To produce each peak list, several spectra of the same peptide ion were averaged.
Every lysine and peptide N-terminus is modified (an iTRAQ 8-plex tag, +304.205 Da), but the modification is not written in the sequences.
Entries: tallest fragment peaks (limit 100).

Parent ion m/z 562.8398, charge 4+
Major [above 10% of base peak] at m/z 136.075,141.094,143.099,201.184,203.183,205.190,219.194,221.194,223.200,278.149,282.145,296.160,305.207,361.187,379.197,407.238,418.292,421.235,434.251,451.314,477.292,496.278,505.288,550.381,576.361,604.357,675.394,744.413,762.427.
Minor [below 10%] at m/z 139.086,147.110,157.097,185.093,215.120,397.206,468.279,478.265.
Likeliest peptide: EAVASPPTTVVSAALVK
Match confidence: strong
Elemental formula: C87[13C]14H174N24[15N]2O30 | Explained intensity: 62% | Backbone bonds with an ion: 7 of 16 | Source protein: Polyprotein of EF-Ts, chloroplastic (PETs, Q9SZD6) | Position in protein: 747-763 | Protein's organism: Arabidopsis thaliana
Identified fragments:
mz,ion
451.314,y1
550.381,y2
434.251,b1
505.288,b2
604.357,b3
675.394,b4
762.427,b5
744.413,b5-H2O
477.292,a2
576.361,a3
157.097,int. SP-CO
185.093,int. SP
278.149,int. PPT-H2O
282.145,int. SPP
296.160,int. PPT
397.206,int. PPTT
496.278,int. PPTTV
305.207,cleaved tag

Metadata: Derived from Arabidopsis thaliana. The peptide ions were fragmented by HCD.